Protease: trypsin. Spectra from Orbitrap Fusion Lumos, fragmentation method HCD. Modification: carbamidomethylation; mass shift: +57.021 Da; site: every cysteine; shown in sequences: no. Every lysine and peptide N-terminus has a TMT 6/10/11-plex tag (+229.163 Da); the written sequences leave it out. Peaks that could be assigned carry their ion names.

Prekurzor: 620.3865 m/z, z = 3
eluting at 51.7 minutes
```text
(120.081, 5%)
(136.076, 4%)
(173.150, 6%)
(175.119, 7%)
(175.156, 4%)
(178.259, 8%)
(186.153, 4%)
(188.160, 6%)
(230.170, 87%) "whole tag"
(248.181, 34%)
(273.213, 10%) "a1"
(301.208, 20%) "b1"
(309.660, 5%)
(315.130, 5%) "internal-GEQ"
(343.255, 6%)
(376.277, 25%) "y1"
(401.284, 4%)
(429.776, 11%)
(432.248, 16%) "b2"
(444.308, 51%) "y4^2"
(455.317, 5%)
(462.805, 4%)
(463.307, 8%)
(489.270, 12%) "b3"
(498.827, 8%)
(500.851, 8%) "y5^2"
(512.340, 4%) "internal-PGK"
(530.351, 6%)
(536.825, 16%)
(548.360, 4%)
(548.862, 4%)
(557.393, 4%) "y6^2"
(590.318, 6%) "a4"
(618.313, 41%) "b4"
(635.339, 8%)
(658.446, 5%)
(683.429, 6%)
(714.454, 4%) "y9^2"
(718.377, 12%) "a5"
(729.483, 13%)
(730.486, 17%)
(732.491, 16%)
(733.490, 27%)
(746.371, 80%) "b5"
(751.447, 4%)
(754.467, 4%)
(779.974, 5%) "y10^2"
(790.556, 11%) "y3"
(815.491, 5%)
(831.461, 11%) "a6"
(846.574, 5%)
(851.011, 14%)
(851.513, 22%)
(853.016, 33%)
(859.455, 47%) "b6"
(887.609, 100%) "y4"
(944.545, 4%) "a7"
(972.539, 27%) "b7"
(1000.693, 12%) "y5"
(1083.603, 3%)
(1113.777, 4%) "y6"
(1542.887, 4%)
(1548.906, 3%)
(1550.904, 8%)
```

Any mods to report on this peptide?
Negative.

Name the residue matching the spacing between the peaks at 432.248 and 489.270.
The match is glycine (G): gap 57.022, residue mass 57.021.

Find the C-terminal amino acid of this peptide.
Lysine, i.e. K.

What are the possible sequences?
1. AMGEQLLPGKK: very high, 99%